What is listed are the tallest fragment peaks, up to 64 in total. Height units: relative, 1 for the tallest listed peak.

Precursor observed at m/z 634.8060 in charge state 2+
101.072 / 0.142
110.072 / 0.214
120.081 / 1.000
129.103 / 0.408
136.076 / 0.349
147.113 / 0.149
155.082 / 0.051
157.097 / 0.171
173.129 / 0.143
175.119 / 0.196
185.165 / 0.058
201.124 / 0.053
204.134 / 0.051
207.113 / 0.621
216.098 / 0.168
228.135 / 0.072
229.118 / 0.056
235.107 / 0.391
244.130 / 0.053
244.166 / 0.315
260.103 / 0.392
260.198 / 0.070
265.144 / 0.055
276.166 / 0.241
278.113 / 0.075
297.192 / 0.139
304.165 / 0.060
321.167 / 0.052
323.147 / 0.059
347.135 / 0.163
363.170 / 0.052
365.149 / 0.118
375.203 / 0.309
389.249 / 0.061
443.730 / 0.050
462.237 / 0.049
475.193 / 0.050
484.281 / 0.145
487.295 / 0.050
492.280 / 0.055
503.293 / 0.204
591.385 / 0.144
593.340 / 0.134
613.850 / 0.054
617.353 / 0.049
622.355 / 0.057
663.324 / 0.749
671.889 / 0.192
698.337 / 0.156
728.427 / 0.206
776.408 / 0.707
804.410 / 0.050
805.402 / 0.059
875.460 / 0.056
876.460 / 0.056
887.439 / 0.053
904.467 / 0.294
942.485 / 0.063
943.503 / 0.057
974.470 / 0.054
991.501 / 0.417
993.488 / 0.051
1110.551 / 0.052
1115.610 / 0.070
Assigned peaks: y1 +R at 175.119, y2 +T at 276.166, y3 +L at 389.249, y4 +N at 503.293, y5 +C(cam) at 663.324, y6 +L at 776.408, y7 +Q at 904.467, y8 +S at 991.501, b2 +(carb)-SF at 278.113, b3 +S at 365.149, y7-NH3 at 887.439, y7-H2O^2+ at 443.730, y8-NH3 at 974.470, b2-H2O at 260.103, b3-H2O at 347.135, b4-H2O at 475.193, int(FS-CO) at 207.113, int(SQ) at 216.098, int(NL) at 228.135, int(FS) at 235.107, imm Q at 101.072, imm F at 120.081
Top hit: (carb)-SFSQLC(cam)NLTR
Posterior probability: 0.99
Elemental formula: C52H85N17O18S | Calculated monoisotopic mass: 1267.5979 Da | Precursor mass error: -0.4 ppm | Backbone bonds with an ion: 8 of 9 | Protein: Zinc finger protein 189 (ZNF189, O75820) | Taxon: Homo sapiens | Observed mass: 1267.597 Da

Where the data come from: Organism of origin: Homo sapiens. The sample: strain: U2OS; treatment: untreated; time: 0 h; extract: His10-SUMO-2 conjugate purification (denaturing). The digest was prepared with trypsin. Fragmentation by HCD.